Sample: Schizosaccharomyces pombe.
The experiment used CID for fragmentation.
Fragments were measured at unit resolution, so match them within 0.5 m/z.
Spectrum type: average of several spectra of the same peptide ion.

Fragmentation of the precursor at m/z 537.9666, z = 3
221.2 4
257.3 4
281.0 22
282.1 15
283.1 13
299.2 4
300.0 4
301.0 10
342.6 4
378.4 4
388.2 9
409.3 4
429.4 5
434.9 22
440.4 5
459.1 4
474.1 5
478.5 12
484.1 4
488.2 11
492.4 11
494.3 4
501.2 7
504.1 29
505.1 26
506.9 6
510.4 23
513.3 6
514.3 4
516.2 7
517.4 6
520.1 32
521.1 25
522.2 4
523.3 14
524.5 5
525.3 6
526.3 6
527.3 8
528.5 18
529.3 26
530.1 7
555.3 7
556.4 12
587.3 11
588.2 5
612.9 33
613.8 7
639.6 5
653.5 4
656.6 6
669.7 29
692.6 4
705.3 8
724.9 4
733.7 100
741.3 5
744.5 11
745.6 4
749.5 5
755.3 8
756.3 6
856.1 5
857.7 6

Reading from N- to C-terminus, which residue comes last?
It is lysine (K).

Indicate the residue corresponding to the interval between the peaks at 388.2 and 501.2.
The spacing of 113.0 matches leucine or isoleucine (L/I), whose residue mass is 113.1.

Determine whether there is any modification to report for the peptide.
No, nothing to report.

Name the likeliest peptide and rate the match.
#1 RPDAFPALDQLIQK: very high

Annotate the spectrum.
388.2 y3
429.4 y7++
434.9 b8++
492.4 b9++
501.2 y4
513.3 y9++
556.4 b10++
587.3 b5
588.2 b5 iso1
612.9 b11++
669.7 b12++
733.7 b13++
744.5 y6
745.6 y6 iso1
755.3 b7

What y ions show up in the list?
y3, y4, y6, y7 and y9.

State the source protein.
Peroxide stress-activated histidine kinase mak2 (mak2, O14002), residues 258 to 271.

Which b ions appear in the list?
b5, b7, b8, b9, b10, b11, b12 and b13.

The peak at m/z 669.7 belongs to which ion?
Peak m/z 669.7 -> b12++: the first 12 residues (RPDAFPALDQLI), charge 2+.